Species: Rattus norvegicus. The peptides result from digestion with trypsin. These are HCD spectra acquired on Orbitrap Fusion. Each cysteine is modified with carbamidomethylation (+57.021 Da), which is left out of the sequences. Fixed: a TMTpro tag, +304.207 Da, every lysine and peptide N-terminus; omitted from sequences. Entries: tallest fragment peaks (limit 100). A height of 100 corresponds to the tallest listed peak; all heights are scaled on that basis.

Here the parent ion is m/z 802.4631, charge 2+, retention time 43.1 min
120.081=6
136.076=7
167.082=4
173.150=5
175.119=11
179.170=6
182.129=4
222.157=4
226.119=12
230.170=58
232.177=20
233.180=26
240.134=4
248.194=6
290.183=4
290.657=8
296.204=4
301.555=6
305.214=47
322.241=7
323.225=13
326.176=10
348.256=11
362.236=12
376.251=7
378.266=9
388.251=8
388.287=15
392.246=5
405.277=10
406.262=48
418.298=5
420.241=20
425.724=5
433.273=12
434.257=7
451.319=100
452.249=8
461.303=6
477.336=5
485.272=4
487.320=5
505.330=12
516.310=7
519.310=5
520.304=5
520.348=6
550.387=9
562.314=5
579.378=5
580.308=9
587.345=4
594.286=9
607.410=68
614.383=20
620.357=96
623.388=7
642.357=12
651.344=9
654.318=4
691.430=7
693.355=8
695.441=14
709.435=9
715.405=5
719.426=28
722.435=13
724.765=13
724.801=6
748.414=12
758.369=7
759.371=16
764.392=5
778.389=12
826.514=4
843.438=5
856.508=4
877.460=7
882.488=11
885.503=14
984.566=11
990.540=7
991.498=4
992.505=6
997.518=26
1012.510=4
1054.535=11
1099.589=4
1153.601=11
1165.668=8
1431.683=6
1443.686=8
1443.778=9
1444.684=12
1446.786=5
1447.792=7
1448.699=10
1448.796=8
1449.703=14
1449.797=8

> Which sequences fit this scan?
TVDVYDGVK - firm

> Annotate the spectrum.
451.319 → y1
620.357 → b3
607.410 → y3
406.262 → b1
305.214 → intact tag
719.426 → b4
997.518 → b6
885.503 → y5
722.435 → y4
505.330 → b2
984.566 → y6
882.488 → b5
1153.601 → b8
1054.535 → b7
378.266 → a1
550.387 → y2
136.076 → Imm-Y
691.430 → a4
477.336 → a2
487.320 → b2-H2O
1099.589 → y7

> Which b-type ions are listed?
b1, b2, b3, b4, b5, b6, b7 and b8.